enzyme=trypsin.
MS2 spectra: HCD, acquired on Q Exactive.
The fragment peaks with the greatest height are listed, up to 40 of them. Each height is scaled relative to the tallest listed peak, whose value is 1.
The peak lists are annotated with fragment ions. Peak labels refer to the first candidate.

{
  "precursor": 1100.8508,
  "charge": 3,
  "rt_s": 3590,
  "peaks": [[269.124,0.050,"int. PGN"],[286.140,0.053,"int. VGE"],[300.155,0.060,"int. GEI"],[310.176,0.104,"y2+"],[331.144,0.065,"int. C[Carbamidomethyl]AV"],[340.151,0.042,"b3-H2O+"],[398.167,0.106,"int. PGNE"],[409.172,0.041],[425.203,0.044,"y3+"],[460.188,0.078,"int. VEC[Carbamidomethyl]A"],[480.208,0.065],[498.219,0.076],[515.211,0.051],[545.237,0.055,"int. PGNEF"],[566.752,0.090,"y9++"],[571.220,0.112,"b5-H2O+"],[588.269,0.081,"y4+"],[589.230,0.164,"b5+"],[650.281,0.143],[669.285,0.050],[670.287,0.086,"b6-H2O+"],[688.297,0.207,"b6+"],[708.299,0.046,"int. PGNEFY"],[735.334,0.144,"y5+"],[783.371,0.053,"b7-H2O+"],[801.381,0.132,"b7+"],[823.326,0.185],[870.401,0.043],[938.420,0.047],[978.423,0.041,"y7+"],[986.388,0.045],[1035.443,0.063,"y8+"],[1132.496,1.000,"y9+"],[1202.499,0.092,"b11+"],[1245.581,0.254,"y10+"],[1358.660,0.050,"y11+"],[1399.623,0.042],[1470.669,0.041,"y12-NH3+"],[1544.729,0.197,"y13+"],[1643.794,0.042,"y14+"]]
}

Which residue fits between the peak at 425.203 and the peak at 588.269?
Spacing 163.066 -> tyrosine (Y), residue mass 163.063.

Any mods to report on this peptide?
Reportable modification: yes; carbamidomethylation on C4.

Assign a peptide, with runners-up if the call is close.
EVEC[Carbamidomethyl]AVLGNDDPVASTVGEIIPGNEFYDYK
Probability correct: 99%

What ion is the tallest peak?
mz=1132.496; ion=y9+; description=the last 9 residues (PGNEFYDYK), charge 1+